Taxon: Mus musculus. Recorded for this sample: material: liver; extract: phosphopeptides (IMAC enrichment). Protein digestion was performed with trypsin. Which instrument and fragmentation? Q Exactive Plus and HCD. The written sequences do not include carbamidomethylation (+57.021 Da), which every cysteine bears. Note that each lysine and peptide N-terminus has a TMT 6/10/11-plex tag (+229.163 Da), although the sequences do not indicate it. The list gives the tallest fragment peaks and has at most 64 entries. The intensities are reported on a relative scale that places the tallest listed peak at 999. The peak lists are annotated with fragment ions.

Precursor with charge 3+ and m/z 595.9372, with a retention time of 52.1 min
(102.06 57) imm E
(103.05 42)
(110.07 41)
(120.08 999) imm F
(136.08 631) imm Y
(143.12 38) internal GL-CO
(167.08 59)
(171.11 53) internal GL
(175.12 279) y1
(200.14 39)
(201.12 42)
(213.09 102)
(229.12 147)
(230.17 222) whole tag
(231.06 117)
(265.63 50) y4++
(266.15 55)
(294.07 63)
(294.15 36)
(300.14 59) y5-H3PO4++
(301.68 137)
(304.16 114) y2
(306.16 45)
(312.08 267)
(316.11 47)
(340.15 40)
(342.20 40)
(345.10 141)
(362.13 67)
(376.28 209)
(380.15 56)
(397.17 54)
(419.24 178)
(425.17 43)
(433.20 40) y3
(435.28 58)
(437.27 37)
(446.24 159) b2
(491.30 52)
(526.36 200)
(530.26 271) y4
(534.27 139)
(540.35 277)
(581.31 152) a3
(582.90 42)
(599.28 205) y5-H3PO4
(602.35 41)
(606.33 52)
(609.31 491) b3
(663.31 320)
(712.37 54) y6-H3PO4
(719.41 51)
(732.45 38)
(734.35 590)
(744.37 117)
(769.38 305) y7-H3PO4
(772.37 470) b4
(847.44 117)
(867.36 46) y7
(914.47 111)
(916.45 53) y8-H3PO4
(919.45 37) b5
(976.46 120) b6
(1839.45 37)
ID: ESYYFGLS(ph)PEER (99%)
Elemental formula: C75[13C]4H114N16[15N]O28P
Monoisotopic mass: 1784.7861 Da
Precursor mass error: +2.0 ppm
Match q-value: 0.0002
Source protein: OTU domain-containing protein 4 (Otud4, B2RRE7)
Position in protein: 435-446
Protein's organism: Mus musculus